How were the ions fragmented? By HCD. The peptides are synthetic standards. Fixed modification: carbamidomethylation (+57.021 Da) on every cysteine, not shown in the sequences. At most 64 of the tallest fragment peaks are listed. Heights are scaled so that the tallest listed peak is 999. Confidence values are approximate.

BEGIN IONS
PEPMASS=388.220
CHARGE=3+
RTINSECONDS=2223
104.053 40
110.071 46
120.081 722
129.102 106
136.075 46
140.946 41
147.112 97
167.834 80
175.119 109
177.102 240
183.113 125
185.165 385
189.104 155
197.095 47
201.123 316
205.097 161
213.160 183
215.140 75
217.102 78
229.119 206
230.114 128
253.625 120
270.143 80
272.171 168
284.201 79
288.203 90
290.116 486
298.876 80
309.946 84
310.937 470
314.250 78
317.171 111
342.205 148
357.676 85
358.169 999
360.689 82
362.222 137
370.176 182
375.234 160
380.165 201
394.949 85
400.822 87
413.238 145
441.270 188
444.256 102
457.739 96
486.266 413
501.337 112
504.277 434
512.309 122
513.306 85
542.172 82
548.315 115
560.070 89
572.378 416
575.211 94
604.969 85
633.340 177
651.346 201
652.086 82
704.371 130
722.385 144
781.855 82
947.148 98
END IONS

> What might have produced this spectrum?
LVEVAFESLR, 0.99

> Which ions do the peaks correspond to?
immonium F = 120.081 | y1 = 175.119 | a2 = 185.165 | b2 = 213.160 | y2 = 288.203 | y5-H2O(2+) = 317.171 | b3 = 342.205 | y3 = 375.234 | b4 = 441.270 | y4-H2O = 486.266 | y4 = 504.277 | b5 = 512.309 | y5-H2O = 633.340 | y5 = 651.346 | y6-H2O = 704.371 | y6 = 722.385

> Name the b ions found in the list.
b2, b3, b4 and b5.

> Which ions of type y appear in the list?
y1, y2, y3, y4, y5 and y6.